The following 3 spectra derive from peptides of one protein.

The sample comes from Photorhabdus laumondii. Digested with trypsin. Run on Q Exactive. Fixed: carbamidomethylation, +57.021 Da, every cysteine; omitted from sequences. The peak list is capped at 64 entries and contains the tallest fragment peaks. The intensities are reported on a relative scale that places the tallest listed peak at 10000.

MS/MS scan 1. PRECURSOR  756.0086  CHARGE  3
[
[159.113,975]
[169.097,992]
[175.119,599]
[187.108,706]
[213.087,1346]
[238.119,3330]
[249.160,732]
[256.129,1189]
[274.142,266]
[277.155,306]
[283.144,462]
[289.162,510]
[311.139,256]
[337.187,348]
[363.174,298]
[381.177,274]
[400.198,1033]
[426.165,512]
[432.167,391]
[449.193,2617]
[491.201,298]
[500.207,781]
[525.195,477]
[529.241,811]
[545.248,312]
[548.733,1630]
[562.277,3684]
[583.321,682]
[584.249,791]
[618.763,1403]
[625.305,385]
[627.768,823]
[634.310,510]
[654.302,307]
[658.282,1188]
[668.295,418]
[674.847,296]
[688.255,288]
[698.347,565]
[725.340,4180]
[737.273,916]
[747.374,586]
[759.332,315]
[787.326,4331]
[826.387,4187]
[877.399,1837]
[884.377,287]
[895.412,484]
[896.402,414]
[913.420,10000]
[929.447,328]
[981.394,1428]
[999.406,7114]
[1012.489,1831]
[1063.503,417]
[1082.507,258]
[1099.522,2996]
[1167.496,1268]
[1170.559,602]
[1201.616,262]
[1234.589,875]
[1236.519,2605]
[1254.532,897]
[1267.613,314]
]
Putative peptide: VYHEEEPDPASVSTYLCNR - secure
Marked peaks: 175.119 [y1+], 289.162 [y2+], 449.193 [y3+], 562.277 [y4+], 725.340 [y5+], 363.174 [y5++], 826.387 [y6+], 913.420 [y7+], 1012.489 [y8+], 1099.522 [y9+], 1170.559 [y10+], 1267.613 [y11+], 634.310 [y11++], 400.198 [b3+], 529.241 [b4+], 658.282 [b5+], 787.326 [b6+], 884.377 [b7+], 999.406 [b8+], 500.207 [b8++], 548.733 [b9++], 1167.496 [b10+], 584.249 [b10++], 1254.532 [b11+], 627.768 [b11++], 432.167 [y3-NH3+], 545.248 [y4-NH3+], 895.412 [y7-H2O+], 896.402 [y7-NH3+], 625.305 [y11-H2O++], 981.394 [b8-H2O+], 491.201 [b8-H2O++], 1236.519 [b11-H2O+], 618.763 [b11-H2O++], 668.295 [b12-H2O++], 759.332 [a6+], 159.113 [int SV-CO], 169.097 [int PA], 187.108 [int SV], 213.087 [int PD], 238.119 [int PAS-H2O], 249.160 [int YL-CO], 256.129 [int PAS], 274.142 [int SVS], 277.155 [int YL], 381.177 [int PDPA], 525.195 [int HEEE]

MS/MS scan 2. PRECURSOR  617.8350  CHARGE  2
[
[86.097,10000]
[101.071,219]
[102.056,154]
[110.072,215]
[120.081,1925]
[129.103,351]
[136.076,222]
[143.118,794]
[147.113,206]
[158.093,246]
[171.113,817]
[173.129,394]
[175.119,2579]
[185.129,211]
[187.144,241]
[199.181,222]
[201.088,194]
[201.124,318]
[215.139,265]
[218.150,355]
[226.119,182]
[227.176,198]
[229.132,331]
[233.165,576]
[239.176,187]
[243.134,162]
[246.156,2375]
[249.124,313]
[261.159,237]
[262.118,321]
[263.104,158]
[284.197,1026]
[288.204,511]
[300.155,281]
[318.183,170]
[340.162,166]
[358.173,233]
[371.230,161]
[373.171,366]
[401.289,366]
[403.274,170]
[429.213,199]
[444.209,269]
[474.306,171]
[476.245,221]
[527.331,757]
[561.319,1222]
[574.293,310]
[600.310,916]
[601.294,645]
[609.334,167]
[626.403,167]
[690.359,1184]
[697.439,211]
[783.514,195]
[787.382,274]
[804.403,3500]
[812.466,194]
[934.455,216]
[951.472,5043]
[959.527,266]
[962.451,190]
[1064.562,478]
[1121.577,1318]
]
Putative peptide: LGIFNECLIR - secure
Marked peaks: 175.119 [y1+], 288.204 [y2+], 401.289 [y3+], 561.319 [y4+], 690.359 [y5+], 804.403 [y6+], 951.472 [y7+], 476.245 [y7++], 1064.562 [y8+], 1121.577 [y9+], 171.113 [b2+], 284.197 [b3+], 158.093 [y1-NH3+], 787.382 [y6-NH3+], 143.118 [a2+], 199.181 [int LI-CO], 227.176 [int LI], 233.165 [int IF-CO], 261.159 [int IF], 262.118 [int FN], 318.183 [int GIF], 86.097 [immonium L/I], 102.056 [immonium E], 120.081 [immonium F]
Likely interfering peptide: EFFDAVPALAR (2+, m/z 618.32): 246.156 [y2+], 527.331 [y5+], 626.403 [y6+], 697.439 [y7+], 812.466 [y8+], 959.527 [y9+]

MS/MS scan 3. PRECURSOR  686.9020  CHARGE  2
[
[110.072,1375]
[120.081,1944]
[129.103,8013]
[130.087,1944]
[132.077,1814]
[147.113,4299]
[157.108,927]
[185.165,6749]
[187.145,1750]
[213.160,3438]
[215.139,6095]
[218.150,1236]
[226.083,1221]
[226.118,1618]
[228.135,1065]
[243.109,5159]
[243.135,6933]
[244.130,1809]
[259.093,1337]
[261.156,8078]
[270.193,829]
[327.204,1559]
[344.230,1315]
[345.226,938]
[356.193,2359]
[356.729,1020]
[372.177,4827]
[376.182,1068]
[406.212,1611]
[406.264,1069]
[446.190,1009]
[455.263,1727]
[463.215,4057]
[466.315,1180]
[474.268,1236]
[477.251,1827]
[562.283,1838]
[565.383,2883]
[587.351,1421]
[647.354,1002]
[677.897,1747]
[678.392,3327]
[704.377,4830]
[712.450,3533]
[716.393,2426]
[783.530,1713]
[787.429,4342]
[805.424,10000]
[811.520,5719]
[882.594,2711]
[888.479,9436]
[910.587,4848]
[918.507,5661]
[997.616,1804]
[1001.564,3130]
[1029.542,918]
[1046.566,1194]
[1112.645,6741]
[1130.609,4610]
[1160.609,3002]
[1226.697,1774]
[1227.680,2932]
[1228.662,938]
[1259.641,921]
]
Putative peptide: RLPVVFVVSDNK - secure
Marked peaks: 147.113 [y1+], 261.156 [y2+], 376.182 [y3+], 463.215 [y4+], 562.283 [y5+], 270.193 [b2+], 466.315 [b4+], 565.383 [b5+], 712.450 [b6+], 356.729 [b6++], 811.520 [b7+], 406.264 [b7++], 910.587 [b8+], 997.616 [b9+], 1112.645 [b10+], 1226.697 [b11+], 129.103 [y1-H2O+], 130.087 [y1-NH3+], 244.130 [y2-NH3+], 446.190 [y4-NH3+], 783.530 [a7+], 882.594 [a8+], 677.897 [precursor-H2O++], 678.392 [precursor-NH3++], 120.081 [immonium F]
Likely interfering peptide: VINQLTGGLAGMAK (2+, m/z 686.89): 213.160 [b2+], 218.150 [y2+], 327.204 [b3+], 406.212 [y4+], 455.263 [b4+], 477.251 [y5+], 647.354 [y7+], 704.377 [y8+], 805.424 [y9+], 918.507 [y10+], 1046.566 [y11+], 1160.609 [y12+]

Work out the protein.
Branched-chain alpha-keto acid dehydrogenase (GPY51_15780, A0A6L9JUI7).

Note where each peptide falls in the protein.
RLPVVFVVSDNK (183-194), LGIFNECLIR (209-218), VYHEEEPDPASVSTYLCNR (316-334).

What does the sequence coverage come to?
They account for 41 of the protein's 670 residues (6%).